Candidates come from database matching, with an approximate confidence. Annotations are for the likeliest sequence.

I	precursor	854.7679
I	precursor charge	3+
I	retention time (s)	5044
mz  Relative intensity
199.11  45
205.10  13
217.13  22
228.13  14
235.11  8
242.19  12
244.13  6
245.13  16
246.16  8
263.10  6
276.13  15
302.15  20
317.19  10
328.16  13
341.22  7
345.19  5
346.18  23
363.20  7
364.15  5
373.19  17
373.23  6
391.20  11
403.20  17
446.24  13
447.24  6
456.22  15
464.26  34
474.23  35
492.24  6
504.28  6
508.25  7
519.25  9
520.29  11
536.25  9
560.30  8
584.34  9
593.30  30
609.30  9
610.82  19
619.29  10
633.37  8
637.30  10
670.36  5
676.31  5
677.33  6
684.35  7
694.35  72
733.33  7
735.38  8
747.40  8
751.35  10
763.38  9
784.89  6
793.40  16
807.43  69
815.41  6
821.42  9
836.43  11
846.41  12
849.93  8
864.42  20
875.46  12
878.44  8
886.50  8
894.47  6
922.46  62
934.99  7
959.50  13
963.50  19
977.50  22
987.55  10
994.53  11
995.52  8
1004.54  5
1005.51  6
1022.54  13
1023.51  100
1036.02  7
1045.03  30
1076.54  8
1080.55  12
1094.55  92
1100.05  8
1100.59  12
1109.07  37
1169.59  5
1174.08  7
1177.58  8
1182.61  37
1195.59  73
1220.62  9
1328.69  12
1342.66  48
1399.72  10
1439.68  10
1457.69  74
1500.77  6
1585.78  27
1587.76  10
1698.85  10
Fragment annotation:
- 246.16: y2 +AR
- 317.19: y3 +A
- 464.26: y4 +F
- 593.30: y5 +E
- 694.35: y6 +T
- 807.43: y7 +L
- 922.46: y8 +D
- 1023.51: y9 +T
- 1094.55: y10 +A
- 1195.59: y11 +T
- 1342.66: y12 +F
- 1457.69: y13 +D
- 1585.78: y14 +K
- 793.40: y14^2
- 849.93: y15^2 +L
- 963.50: y18^2 +GGL
- 1045.03: y19^2 +Y
- 1080.55: y20^2 +A
- 1109.07: y21^2 +G
- 1182.61: y22^2 +F
- 199.11: b2 +TP
- 346.18: b3 +F
- 403.20: b4 +G
- 474.23: b5 +A
- 637.30: b6 +Y
- 751.35: b8 +GG
- 864.42: b9 +L
- 977.50: b10 +L
- 1220.62: b12 +KD
- 610.82: b12^2
- 684.35: b13^2 +F
- 878.44: b17^2
- 447.24: y4-NH3
- 677.33: y6-NH3
- 1005.51: y9-H2O
- 1076.54: y10-H2O
- 1177.58: y11-H2O
- 1439.68: y13-H2O
- 1036.02: y19-H2O^2
- 1100.05: y21-H2O^2
- 1174.08: y22-NH3^2
- 328.16: b3-H2O
- 456.22: b5-H2O
- 619.29: b6-H2O
- 676.31: b7-H2O
- 733.33: b8-H2O
- 846.41: b9-H2O
- 959.50: b10-H2O
- 446.24: a5
- 609.30: a6
- 836.43: a9
- 205.10: int. FG
- 217.13: int. PF-CO
- 228.13: int. GGL
- 235.11: int. AY
- 242.19: int. LK
- 244.13: int. KD
- 245.13: int. PF
- 263.10: int. DF
- 276.13: int. FGA
- 302.15: int. PFG
- 341.22: int. GGLL
- 364.15: int. DFT
- 373.19: int. PFGA
- 391.20: int. KDF
- 492.24: int. KDFT
- 504.28: int. LKDF
- 536.25: int. PFGAY
Peptide matches:
* TPFGAYGGLLKDFTATDLTEFAAR	0.99
Modifications: none; Chemical formula: C118H176N28O36; Monoisotopic mass: 2561.2802 Da; Precursor error: +0.6 ppm; Explained intensity: 84%; Cleavages seen: 20 of 23; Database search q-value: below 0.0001; Source protein: 3-ketoacyl-CoA thiolase, mitochondrial (Acaa2, P13437); Residues: 15-38; Residues whose order the peaks leave open: T1-P2, A23-R24

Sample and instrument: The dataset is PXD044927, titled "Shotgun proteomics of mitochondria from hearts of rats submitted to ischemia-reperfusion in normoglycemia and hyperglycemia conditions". Species of origin: Rattus norvegicus. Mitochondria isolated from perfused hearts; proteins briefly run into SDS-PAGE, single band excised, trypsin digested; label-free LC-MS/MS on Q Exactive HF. Sample conditions: material: cardiac mitochondria; treatment: ex vivo ischemia-reperfusion; medium: hyperglycemic Krebs-Henseleit buffer. enzyme=trypsin. Mass spectrometer used: Q Exactive HF.